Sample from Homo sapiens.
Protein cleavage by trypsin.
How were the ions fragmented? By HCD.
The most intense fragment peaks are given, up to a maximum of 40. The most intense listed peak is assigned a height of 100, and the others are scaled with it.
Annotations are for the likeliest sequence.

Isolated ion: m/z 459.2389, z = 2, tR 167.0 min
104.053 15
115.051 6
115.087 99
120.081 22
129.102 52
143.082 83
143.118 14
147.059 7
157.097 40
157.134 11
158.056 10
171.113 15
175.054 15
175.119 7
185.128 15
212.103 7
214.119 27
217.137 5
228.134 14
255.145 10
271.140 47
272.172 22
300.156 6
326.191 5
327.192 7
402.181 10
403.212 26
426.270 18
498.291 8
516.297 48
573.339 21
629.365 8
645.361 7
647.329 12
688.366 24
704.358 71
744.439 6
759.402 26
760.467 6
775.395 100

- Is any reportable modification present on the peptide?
  Yes. Modification(s): carbamylation on the N-terminus.

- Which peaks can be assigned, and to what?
  immonium M at 104.053, a1 at 115.087, b1 at 143.082, y1 at 175.119, b2 at 214.119, y2-NH3 at 255.145, b3 at 271.140, y2 at 272.172, b4 at 402.181, y3 at 403.212, y4 at 516.297, y6 at 704.358, y7 at 775.395

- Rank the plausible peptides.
  (carb)-VAGMLMPR (99%)

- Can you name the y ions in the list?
  y1, y2, y3, y4, y6 and y7.